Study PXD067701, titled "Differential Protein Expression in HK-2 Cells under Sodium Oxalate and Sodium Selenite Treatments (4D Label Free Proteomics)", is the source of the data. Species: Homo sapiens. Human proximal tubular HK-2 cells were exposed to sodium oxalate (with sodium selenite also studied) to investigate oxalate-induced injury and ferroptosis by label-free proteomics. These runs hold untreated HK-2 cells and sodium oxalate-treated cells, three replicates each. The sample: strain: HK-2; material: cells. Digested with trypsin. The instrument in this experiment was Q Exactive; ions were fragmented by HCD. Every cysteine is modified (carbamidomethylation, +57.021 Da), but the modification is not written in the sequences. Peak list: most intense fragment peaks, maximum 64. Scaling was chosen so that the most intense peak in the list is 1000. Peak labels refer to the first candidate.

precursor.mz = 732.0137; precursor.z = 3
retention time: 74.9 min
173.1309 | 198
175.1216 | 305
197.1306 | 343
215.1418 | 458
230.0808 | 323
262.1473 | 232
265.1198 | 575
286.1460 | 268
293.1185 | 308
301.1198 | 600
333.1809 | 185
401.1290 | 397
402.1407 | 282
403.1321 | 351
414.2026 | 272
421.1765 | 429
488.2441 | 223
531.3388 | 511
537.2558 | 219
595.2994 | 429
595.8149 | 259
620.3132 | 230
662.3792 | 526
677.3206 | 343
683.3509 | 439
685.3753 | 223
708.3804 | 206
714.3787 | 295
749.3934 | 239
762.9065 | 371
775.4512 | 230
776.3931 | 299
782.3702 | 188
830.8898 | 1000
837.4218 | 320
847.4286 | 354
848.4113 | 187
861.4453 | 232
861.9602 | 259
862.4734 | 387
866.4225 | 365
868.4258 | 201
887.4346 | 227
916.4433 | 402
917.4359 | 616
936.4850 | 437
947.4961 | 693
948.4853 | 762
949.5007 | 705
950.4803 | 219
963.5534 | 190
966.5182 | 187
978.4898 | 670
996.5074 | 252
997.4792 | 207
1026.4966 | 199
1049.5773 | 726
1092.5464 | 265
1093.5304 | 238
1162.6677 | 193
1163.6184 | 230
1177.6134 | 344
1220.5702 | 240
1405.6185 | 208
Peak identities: {"y2": 262.1473, "y3": 333.1809, "y5": 620.3132, "y8": 1026.4966, "y10": 1220.5702, "y13^2+": 782.3702, "y14^2+": 830.8898, "y15^2+": 887.4346, "b2": 293.1185, "b3": 421.1765, "a2": 265.1198}
Possible sequences:
  YEQLPEDVGHCFVTWADK 90%
Modifications: only the fixed ones; Chemical formula: C99H140N24O31S; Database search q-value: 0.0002; Precursor neutral mass: 2193.019 Da; Order not fixed by the main ion series: Y1-E2, E6-V8, G9-H10, C11-V13, T14-W15, D17-K18